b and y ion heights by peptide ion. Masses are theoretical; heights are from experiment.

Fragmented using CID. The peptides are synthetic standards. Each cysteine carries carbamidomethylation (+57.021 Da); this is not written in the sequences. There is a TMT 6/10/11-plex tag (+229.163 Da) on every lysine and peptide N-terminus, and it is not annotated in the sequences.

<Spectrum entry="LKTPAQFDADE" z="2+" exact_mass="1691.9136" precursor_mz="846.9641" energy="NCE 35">
<mass>343.254 449.151 485.328 549.358 622.892 675.841 680.405 700.512 715.924 724.278 773.438 801.560 892.368 969.650 993.416 1097.708 1244.777 1350.674</mass>
<height>2 1 7 23 14 1 80 10 35 11 100 14 6 7 3 6 2 3</height>
<ion>"b1" "y4" "b5++" "b6++" "b7++" "y10++" "b8++" "b2" "b9++" "y6" "b10++" "b3" "y8" "b5" "y9" "b6" "b7" "y10"</ion>
</Spectrum>

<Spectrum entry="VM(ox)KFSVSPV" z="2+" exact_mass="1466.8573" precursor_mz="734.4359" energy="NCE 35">
<mass>215.139 302.171 329.239 476.274 488.271 490.804 534.320 570.320 583.854 627.370 635.340 675.896 980.600 992.598 1067.632 1139.633 1166.701 1253.733</mass>
<height>2 3 3 2 1 3 8 13 40 100 2 3 1 1 1 3 5 6</height>
<ion>"y2" "y3" "b1" "b2" "y5" "b4++" "b5++" "y8++" "b6++" "b7++" "y6" "b8++" "b4" "y7" "b5" "y8" "b6" "b7"</ion>
</Spectrum>

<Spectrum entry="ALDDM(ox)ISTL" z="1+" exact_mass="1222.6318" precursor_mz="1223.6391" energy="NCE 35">
<mass>414.291 529.318 644.345 791.381 904.465 923.439 991.497 1092.544</mass>
<height>6 52 100 28 54 2 31 57</height>
<ion>"b2" "b3" "b4" "b5" "b6" "y8" "b7" "b8"</ion>
</Spectrum>

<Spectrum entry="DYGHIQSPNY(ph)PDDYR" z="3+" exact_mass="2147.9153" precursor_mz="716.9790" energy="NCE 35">
<mass>338.182 345.197 351.674 408.216 453.209 454.663 472.245 508.260 511.684 515.761 560.211 564.288 565.282 568.236 603.727 621.309 665.289 667.756 702.341 724.298 742.824 791.350 792.828 815.425 848.864 902.870 906.377 908.319 943.484 987.909 1022.362 1030.516 1119.414 1206.446 1241.611 1334.505</mass>
<height>65 9 30 13 13 7 30 6 5 14 41 2 17 3 18 7 32 39 70 2 27 4 5 24 15 7 100 6 18 11 5 14 22 17 1 1</height>
<ion>"y2" "b1" "b4++" "b5++" "y3" "y6++" "b6++" "b2" "y7++" "b7++" "y8++" "b8++" "b3" "y4" "y9++" "b9++" "y5" "y10++" "b4" "y11++" "b10++" "b11++" "y12++" "b5" "b12++" "y14++" "b13++" "y6" "b6" "b14++" "y7" "b7" "y8" "y9" "b9" "y10"</ion>
</Spectrum>

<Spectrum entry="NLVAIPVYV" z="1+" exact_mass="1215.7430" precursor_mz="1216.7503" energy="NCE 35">
<mass>344.213 457.297 556.366 627.403 740.487 837.540 936.608 1099.671</mass>
<height>3 16 34 74 100 2 17 16</height>
<ion>"b1" "b2" "b3" "b4" "b5" "b6" "b7" "b8"</ion>
</Spectrum>

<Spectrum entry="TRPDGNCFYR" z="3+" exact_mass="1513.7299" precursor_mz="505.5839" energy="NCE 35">
<mass>175.119 244.163 292.690 323.144 331.218 338.182 350.203 378.714 380.166 435.735 466.190 485.251 487.319 514.716 515.750 584.372 589.285 592.767 645.281 670.816 699.399 759.324 816.346 1028.425</mass>
<height>8 6 2 2 2 7 100 2 1 4 1 13 11 1 14 1 29 2 7 29 1 3 36 2</height>
<ion>"y1" "b2++" "b3++" "y4++" "b1" "y2" "b4++" "b5++" "y5++" "b6++" "y7++" "y3" "b2" "y8++" "b7++" "b3" "b8++" "y9++" "y4" "b9++" "b4" "y5" "y6" "y8"</ion>
</Spectrum>

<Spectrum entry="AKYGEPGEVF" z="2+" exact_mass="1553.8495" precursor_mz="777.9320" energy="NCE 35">
<mass>504.300 548.271 552.826 581.337 645.858 658.465 695.393 821.529 878.550 1007.593 1254.657 1290.709</mass>
<height>23 9 3 7 100 3 50 2 3 28 1 2</height>
<ion>"b5++" "y5" "b6++" "b7++" "b8++" "b2" "b9++" "b3" "b4" "b5" "y9" "b8"</ion>
</Spectrum>

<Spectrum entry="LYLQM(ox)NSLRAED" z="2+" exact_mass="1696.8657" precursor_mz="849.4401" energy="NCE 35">
<mass>506.318 619.402 682.882 747.460 782.921 1355.626</mass>
<height>12 12 25 12 100 12</height>
<ion>"b2" "b3" "b9++" "b4" "b11++" "y11"</ion>
</Spectrum>

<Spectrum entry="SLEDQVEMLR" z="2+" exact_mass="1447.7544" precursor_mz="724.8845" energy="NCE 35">
<mass>288.203 317.202 419.243 430.286 548.286 559.329 647.354 674.356 775.413 802.414 890.440 901.483 1019.483 1030.525 1132.567 1161.566 1274.650</mass>
<height>2 12 23 7 4 18 10 100 81 22 14 15 11 35 14 18 21</height>
<ion>"y2" "b1" "y3" "b2" "y4" "b3" "y5" "b4" "y6" "b5" "y7" "b6" "y8" "b7" "y9" "b8" "b9"</ion>
</Spectrum>

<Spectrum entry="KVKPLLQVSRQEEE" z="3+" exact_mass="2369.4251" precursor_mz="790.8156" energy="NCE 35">
<mass>343.752 522.381 559.278 570.907 587.428 627.449 683.991 686.497 690.305 748.021 777.337 797.555 841.071 842.975 876.406 892.509 919.121 983.151 1004.464 1043.754 1047.672 1112.193 1117.548 1230.632 1327.685</mass>
<height>1 33 2 3 9 20 26 6 5 100 9 9 7 12 10 8 6 2 7 6 3 3 10 2 20</height>
<ion>"b2++" "b3++" "y9++" "b4++" "b1" "b5++" "b6++" "b2" "y5" "b7++" "y6" "b8++" "b9++" "y12++" "y7" "y13++" "b10++" "b11++" "y8" "b3" "b12++" "b13++" "y9" "y10" "y11"</ion>
</Spectrum>

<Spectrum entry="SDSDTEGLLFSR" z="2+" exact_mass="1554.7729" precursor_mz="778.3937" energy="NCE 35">
<mass>262.151 317.202 409.219 432.229 519.261 522.303 634.288 635.388 692.409 735.336 821.452 864.378 921.400 922.499 1034.484 1037.526 1124.558 1147.568 1239.585 1294.636 1381.668</mass>
<height>1 6 4 41 7 6 92 19 54 6 5 29 21 100 30 8 46 22 8 6 6</height>
<ion>"y2" "b1" "y3" "b2" "b3" "y4" "b4" "y5" "y6" "b5" "y7" "b6" "b7" "y8" "b8" "y9" "y10" "b9" "y11" "b10" "b11"</ion>
</Spectrum>